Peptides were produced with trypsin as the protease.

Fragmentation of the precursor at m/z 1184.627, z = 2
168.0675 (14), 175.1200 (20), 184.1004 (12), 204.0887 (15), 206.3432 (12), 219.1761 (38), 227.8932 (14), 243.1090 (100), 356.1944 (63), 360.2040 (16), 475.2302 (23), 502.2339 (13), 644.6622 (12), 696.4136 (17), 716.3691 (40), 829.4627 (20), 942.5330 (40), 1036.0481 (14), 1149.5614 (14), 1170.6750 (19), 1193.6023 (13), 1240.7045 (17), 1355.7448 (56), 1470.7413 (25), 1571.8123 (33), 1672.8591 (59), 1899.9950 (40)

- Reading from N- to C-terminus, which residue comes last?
  It is arginine (R).

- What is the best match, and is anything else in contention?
  NQILNLTTDN(deam)ANILLQIDNAR (firm, 98%)

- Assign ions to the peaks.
  y1 175.12; b2 243.11; b3 356.19; y3 360.20; y4 475.23; b6 696.41; y6 716.37; y7 829.46; y8 942.53; y11 1240.70; y12 1355.74; y13 1470.74; y14 1571.81; y15 1672.86; y17 1900.00